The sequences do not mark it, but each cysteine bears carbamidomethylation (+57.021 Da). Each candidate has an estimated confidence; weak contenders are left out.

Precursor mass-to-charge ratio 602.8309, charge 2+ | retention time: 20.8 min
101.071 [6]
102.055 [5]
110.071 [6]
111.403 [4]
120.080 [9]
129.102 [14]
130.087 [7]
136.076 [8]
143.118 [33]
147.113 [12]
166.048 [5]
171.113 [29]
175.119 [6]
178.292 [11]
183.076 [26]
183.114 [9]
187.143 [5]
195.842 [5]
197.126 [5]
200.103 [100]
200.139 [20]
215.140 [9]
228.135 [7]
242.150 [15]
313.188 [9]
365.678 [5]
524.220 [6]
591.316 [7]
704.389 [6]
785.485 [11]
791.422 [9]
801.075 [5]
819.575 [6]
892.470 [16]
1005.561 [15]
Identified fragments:
| m/z | ion |
|---|---|
| 175.12 | y1 +R |
| 591.32 | y5 |
| 704.39 | y6 +L |
| 791.42 | y7 +S |
| 892.47 | y8 +T |
| 1005.56 | y9 +I |
| 200.10 | b2 +AQ |
| 313.19 | b3 +I |
| 183.08 | b2-NH3 |
| 187.14 | IT-CO internal |
| 197.13 | IT-H2O internal |
| 215.14 | IT internal |
| 242.15 | QI internal |
| 101.07 | imm(Q) |
| 102.06 | imm(E) |
Possible peptides:
- AQITSLESSLR 99%
Mods: none
Calculated mass: 1203.6459 Da
Precursor error: +1.1 ppm
Explained intensity: 53%
Measured neutral mass: 1203.647 Da
Order taken from the database: A1-Q2, E7-L10

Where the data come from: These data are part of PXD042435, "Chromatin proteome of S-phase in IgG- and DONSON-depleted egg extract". Taxonomy: Xenopus laevis. Conditions of this sample: material: egg extract replicating chromatin; fraction: band 07. Proteolysis was carried out with trypsin. These spectra were measured on Orbitrap Fusion Lumos.